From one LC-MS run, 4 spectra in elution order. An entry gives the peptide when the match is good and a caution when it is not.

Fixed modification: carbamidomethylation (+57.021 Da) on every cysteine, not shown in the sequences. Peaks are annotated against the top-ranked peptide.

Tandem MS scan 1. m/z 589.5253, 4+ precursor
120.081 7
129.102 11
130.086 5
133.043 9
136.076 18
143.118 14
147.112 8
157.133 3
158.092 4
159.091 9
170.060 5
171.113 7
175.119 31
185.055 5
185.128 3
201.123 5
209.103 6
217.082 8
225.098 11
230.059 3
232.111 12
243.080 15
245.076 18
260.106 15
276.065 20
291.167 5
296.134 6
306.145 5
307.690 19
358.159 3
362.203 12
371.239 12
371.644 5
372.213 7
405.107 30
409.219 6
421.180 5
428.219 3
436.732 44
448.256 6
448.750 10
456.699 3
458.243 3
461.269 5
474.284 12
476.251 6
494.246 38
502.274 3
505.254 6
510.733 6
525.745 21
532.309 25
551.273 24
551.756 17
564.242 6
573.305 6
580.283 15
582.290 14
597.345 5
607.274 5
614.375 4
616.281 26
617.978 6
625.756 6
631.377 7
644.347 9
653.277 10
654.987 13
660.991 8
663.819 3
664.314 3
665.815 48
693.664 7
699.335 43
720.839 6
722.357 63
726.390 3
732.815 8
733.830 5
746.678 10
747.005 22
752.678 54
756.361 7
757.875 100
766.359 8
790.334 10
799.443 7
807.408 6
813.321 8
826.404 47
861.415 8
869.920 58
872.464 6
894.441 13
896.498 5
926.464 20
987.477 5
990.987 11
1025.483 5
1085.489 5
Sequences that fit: none found

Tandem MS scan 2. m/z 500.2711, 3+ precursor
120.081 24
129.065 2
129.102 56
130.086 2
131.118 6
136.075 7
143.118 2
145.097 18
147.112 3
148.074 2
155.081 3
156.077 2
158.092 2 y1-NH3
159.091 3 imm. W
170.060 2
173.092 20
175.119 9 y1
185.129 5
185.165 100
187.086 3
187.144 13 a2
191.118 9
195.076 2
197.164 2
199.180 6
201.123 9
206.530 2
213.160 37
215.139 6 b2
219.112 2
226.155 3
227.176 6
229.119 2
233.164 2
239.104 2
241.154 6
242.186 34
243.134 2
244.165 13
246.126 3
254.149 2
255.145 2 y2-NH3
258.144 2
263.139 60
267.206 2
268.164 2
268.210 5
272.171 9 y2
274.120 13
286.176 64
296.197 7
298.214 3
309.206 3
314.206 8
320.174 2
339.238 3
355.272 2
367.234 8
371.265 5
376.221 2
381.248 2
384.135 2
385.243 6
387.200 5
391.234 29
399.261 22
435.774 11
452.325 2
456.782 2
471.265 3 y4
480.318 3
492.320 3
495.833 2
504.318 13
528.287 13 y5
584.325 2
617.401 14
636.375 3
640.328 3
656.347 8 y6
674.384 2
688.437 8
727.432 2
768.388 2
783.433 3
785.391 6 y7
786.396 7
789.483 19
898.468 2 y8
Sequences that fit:
1. TLSWLIEQGAQPR, 0.90
Explained intensity: 9%
Order not shown by the fragments: T1-L2, S3-L5, A10-Q11

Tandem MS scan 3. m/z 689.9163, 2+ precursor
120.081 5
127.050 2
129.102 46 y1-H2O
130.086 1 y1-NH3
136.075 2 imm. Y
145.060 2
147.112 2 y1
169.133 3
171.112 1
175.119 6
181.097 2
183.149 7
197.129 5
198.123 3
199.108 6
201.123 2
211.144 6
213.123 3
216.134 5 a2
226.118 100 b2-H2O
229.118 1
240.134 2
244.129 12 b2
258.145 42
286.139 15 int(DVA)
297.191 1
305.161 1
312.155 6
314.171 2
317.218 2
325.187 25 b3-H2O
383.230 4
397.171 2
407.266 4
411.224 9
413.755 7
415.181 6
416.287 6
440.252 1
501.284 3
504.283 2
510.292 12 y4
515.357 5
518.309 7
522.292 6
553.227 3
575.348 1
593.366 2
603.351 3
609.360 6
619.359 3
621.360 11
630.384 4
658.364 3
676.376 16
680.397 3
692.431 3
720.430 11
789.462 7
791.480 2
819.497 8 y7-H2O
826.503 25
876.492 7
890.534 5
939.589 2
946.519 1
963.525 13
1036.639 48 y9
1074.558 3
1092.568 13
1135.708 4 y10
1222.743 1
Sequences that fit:
1. KDVAKTLLLYSK, 0.40

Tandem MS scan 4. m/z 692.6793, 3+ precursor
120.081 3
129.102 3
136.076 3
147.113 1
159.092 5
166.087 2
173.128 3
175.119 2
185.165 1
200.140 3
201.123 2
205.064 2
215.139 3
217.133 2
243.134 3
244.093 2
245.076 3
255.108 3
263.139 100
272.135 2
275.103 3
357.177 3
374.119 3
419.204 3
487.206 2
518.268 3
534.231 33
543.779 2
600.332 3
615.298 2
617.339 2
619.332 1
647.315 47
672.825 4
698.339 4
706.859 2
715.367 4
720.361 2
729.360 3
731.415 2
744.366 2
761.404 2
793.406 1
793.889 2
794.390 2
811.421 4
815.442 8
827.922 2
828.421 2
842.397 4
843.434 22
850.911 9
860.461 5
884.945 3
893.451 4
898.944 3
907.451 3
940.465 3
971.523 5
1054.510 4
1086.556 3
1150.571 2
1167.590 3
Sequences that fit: unidentified

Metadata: Protease: trypsin. Fragmentation by HCD; spectra measured on Q Exactive Plus.